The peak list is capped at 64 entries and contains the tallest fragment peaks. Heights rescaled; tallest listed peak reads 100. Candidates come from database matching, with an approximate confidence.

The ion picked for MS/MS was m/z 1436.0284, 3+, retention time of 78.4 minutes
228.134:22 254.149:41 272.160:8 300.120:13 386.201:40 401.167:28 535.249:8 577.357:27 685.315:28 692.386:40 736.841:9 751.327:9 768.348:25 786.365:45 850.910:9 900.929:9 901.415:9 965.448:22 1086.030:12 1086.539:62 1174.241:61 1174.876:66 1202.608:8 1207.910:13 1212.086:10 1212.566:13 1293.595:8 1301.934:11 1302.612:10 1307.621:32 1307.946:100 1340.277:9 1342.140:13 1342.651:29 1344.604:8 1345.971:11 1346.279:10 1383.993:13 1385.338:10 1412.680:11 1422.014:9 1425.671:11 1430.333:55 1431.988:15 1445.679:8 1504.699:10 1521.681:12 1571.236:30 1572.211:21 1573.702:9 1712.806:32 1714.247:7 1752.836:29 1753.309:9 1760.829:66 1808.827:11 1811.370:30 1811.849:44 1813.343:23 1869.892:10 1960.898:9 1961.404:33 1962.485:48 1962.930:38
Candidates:
1. ASLNPSDTPPSVVNEDFLHDLKETNISYSQEADDRVFR | 0.90
PTMs: none; Chemical formula: C186H285N51O67; Precursor mass error: +4.0 ppm; From protein: Alkyldihydroxyacetonephosphate synthase, peroxisomal (AGPS, O00116)
Matched peaks:
228.134 22 ?
254.149 41 b3-H2O+
272.160 8 b3+
300.120 13 internal-PSD
386.201 40 b4+
401.167 28 internal-PSDT
535.249 8 ?
577.357 27 y4+
685.315 28 b7+
692.386 40 y5+
736.841 9 y12++
751.327 9 ?
768.348 25 b8-H2O+
786.365 45 b8+
850.910 9 ?
900.929 9 y15++
901.415 9 ?
965.448 22 y16++
1086.030 12 y18++
1086.539 62 ?
1174.241 61 ?
1174.876 66 ?
1202.608 8 ?
1207.910 13 ?
1212.086 10 y20++
1212.566 13 ?
1293.595 8 ?
1301.934 11 ?
1302.612 10 ?
1307.621 32 ?
1307.946 100 ?
1340.277 9 ?
1342.140 13 y22++
1342.651 29 y22++ isotope
1344.604 8 ?
1345.971 11 ?
1346.279 10 ?
1383.993 13 ?
1385.338 10 ?
1412.680 11 ?
1422.014 9 ?
1425.671 11 ?
1430.333 55 parent-NH3+++
1431.988 15 ?
1445.679 8 ?
1504.699 10 ?
1521.681 12 ?
1571.236 30 ?
1572.211 21 ?
1573.702 9 ?
1712.806 32 ?
1714.247 7 ?
1752.836 29 b17-H2O+
1753.309 9 ?
1760.829 66 y30++
1808.827 11 ?
1811.370 30 y31++
1811.849 44 ?
1813.343 23 ?
1869.892 10 ?
1960.898 9 y34++
1961.404 33 y34++ isotope
1962.485 48 ?
1962.930 38 ?

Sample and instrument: Origin (species): Homo sapiens. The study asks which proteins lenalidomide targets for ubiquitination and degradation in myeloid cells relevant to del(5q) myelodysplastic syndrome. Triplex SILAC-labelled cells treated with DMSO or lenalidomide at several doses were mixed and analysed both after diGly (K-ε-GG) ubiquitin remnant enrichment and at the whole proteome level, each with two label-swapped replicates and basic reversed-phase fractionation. Sample conditions: extract: whole proteome; method: triplex SILAC (light/medium/heavy), basic reversed-phase fractionation, Q Exactive; silac mix: light DMSO, medium lenalidomide 1 uM, heavy lenalidomide 10 uM; fraction: 06. The enzyme used for digestion was trypsin. Fragmentation: HCD.